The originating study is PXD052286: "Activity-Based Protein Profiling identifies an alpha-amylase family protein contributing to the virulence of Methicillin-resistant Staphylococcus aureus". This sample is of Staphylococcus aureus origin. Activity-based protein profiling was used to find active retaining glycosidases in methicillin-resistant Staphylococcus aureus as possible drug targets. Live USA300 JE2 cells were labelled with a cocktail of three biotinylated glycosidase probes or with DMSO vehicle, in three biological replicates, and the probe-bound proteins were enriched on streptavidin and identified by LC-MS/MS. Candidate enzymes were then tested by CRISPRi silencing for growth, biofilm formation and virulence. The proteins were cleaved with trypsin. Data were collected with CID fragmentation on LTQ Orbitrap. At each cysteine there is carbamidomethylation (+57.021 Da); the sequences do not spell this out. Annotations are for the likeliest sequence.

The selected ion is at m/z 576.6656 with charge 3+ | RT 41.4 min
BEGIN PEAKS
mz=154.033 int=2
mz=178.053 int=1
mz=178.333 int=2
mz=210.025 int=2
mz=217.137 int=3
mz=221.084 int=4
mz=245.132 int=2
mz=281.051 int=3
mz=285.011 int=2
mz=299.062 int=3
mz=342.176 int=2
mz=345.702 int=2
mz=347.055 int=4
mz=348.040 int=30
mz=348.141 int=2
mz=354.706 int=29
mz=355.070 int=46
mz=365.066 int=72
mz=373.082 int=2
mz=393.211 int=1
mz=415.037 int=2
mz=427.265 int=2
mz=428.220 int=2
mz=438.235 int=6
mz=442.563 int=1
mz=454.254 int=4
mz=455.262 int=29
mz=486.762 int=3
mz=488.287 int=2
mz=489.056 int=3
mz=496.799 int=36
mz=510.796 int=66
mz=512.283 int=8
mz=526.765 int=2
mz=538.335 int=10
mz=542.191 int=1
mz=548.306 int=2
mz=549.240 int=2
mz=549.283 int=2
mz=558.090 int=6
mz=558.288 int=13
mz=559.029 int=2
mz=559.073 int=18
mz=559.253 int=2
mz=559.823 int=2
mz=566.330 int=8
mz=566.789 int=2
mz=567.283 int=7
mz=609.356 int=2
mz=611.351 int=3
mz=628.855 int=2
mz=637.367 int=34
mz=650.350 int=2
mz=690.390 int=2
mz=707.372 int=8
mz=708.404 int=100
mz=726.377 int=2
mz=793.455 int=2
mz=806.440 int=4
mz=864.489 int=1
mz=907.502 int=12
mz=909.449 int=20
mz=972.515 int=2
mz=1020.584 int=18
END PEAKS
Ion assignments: 342.18 -> b4, 345.70 -> y7-H2O(2+), 354.71 -> y7(2+), 427.27 -> a5, 438.24 -> b5-NH3, 455.26 -> b5, 512.28 -> y5, 566.33 -> int(PLQNI), 611.35 -> y6, 628.86 -> y12-NH3(2+), 637.37 -> y12(2+), 690.39 -> y7-H2O, 708.40 -> y7, 793.46 -> b8, 806.44 -> y16-NH3(2+), 864.49 -> precursor(2+), 907.50 -> b9, 1020.58 -> b10
Likeliest peptide: VGNALPLQNIPVGTVVH - fairly confident, 90%
PTMs: none
Elemental formula: C78H130N22O22
Monoisotopic mass: 1726.9730 Da
Bonds covered: 7 of 16
From protein: Large ribosomal subunit protein uL2 (rplB, P60431)
Protein positions: 126-142
Observed mass: 1726.975 Da
Cleavage: one end was not made by the enzyme
Order not shown by the fragments: V1-A4, P6-Q8, G13-H17